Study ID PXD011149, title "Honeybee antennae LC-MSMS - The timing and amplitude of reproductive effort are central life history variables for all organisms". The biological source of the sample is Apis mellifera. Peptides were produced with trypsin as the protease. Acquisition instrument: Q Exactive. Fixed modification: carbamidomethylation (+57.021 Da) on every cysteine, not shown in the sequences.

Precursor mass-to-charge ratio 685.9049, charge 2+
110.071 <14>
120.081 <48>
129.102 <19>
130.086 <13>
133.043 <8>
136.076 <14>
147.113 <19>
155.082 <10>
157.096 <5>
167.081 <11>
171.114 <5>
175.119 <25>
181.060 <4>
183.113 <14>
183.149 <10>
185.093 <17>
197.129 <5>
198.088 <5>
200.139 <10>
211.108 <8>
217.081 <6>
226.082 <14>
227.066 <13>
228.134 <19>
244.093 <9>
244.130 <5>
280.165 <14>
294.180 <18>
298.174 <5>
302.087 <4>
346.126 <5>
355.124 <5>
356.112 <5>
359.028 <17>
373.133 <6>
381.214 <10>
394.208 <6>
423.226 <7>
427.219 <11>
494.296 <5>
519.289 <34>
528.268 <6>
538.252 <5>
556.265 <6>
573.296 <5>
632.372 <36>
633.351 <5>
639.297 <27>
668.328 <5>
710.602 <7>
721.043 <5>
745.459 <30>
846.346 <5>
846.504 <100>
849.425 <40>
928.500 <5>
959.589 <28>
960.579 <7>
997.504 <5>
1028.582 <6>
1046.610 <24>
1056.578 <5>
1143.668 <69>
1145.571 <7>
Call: LNPSITILGTSVR
Certainty: 99%
Modifications: none
Formula: C60H107N17O19
Calculated monoisotopic mass: 1369.7929 Da
Share of listed intensity explained: 48%
Protein's organism: Apis mellifera
Order not fixed by the main ion series: L1-N2, G9-V12
Peak labels:
110.071 <14> [?]
120.081 <48> [?]
129.102 <19> [?]
130.086 <13> [?]
133.043 <8> [?]
136.076 <14> [?]
147.113 <19> [?]
155.082 <10> [?]
157.096 <5> [PS-CO internal]
167.081 <11> [PS-H2O internal]
171.114 <5> [LG internal]
175.119 <25> [y1+]
181.060 <4> [?]
183.113 <14> [?]
183.149 <10> [?]
185.093 <17> [PS internal]
197.129 <5> [?]
198.088 <5> [?]
200.139 <10> [a2+]
211.108 <8> [b2-NH3+]
217.081 <6> [?]
226.082 <14> [?]
227.066 <13> [?]
228.134 <19> [b2+]
244.093 <9> [?]
244.130 <5> [?]
280.165 <14> [PSI-H2O internal]
294.180 <18> [?]
298.174 <5> [PSI internal]
302.087 <4> [?]
346.126 <5> [?]
355.124 <5> [?]
356.112 <5> [?]
359.028 <17> [?]
373.133 <6> [?]
381.214 <10> [?]
394.208 <6> [b4-H2O+]
423.226 <7> [?]
427.219 <11> [?]
494.296 <5> [?]
519.289 <34> [y5+]
528.268 <6> [?]
538.252 <5> [?]
556.265 <6> [?]
573.296 <5> [?]
632.372 <36> [y6+]
633.351 <5> [?]
639.297 <27> [?]
668.328 <5> [?]
710.602 <7> [?]
721.043 <5> [?]
745.459 <30> [y7+]
846.346 <5> [?]
846.504 <100> [y8+]
849.425 <40> [?]
928.500 <5> [?]
959.589 <28> [y9+]
960.579 <7> [?]
997.504 <5> [?]
1028.582 <6> [?]
1046.610 <24> [y10+]
1056.578 <5> [?]
1143.668 <69> [y11+]
1145.571 <7> [?]
Probably mixed in: QDEFPITDEFK/2 at m/z 684.82, with 147.113 is y1+, 244.093 is b2+, 294.180 is y2+, 373.133 is b3+, 423.226 is y3+, 538.252 is y4+, 639.297 is y5+